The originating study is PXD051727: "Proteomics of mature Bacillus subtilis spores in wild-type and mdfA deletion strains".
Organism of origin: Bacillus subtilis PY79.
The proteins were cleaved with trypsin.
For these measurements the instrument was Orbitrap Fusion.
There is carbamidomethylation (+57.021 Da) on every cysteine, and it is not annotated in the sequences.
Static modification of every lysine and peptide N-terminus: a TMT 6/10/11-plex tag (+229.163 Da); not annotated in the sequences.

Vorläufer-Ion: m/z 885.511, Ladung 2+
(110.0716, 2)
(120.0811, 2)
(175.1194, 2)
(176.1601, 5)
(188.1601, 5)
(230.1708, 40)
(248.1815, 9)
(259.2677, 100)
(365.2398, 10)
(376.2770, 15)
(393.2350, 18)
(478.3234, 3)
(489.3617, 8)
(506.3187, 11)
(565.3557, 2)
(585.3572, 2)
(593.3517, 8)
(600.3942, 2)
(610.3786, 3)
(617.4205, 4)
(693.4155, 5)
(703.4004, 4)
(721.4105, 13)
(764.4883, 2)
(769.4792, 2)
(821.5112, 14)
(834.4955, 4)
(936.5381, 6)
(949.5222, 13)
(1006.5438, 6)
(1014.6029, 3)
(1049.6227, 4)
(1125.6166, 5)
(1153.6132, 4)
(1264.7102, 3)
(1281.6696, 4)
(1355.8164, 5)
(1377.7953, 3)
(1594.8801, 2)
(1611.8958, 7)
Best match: YLSQIDGFQLK - confident, 99%
Molecular formula: C77[13C]8H134N16[15N]2O22
Monoisotopic mass: 1769.0129 Da
Intensity explained: 59%
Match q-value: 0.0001
Protein: Transcriptional regulatory protein MalR (malR, O05251)
Order taken from the database: none
Fragment matches:
376.2770: y1+
489.3617: y2+
617.4205: y3+
764.4883: y4+
821.5112: y5+
936.5381: y6+
1049.6227: y7+
1264.7102: y9+
1377.7953: y10+
393.2350: b1+
506.3187: b2+
593.3517: b3+
721.4105: b4+
834.4955: b5+
949.5222: b6+
1006.5438: b7+
1153.6132: b8+
1281.6696: b9+
600.3942: y3-NH3+
703.4004: b4-H2O+
365.2398: a1+
478.3234: a2+
565.3557: a3+
693.4155: a4+
1125.6166: a8+
120.0811: Imm-F
230.1708: whole tag